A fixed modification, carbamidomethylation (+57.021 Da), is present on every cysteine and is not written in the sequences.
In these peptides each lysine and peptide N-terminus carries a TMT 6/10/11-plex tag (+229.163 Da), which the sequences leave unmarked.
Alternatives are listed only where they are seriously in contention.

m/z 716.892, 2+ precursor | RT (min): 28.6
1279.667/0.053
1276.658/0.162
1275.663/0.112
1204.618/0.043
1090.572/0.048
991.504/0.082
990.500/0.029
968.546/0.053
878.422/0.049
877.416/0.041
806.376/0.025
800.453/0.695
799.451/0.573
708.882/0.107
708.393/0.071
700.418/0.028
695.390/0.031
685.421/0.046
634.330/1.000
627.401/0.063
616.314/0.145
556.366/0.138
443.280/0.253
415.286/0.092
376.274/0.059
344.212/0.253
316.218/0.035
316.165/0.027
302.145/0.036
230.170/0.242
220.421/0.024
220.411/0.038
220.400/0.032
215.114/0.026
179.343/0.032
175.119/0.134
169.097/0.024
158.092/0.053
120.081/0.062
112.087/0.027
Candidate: NVIAGDPAFSGR
Posterior probability: 99%
Modified residues: only the fixed ones
Monoisotopic mass: 1431.7673 Da
Intensity explained: 65%
From protein: Outer membrane homotrimeric porin (DQK91_00960, A0A6P1ZL49)
Protein positions: 219-230
Taxon: Oceanidesulfovibrio marinus
Observed mass: 1431.769 Da
Order taken from the database: G5-D6, P7-G11
Peak labels: 112.087 (immonium R-NH3); 120.081 (immonium F); 158.092 (y1-NH3); 169.097 (internal-PA); 175.119 (y1); 215.114 (y2-NH3); 230.170 (intact tag); 302.145 (y3-NH3); 316.165 (internal-PAF); 316.218 (a1); 344.212 (b1); 415.286 (a2); 443.280 (b2); 556.366 (b3); 616.314 (y6-H2O); 627.401 (b4); 634.330 (y6); 799.451 (b6); 806.376 (y8); 877.416 (y9); 990.500 (y10)

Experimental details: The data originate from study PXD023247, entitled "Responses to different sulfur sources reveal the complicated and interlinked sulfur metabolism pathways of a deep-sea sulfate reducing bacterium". The sample under study is from Oceanidesulfovibrio marinus. The sample was digested using trypsin. Precursors were fragmented using HCD; instrument: Q Exactive Plus.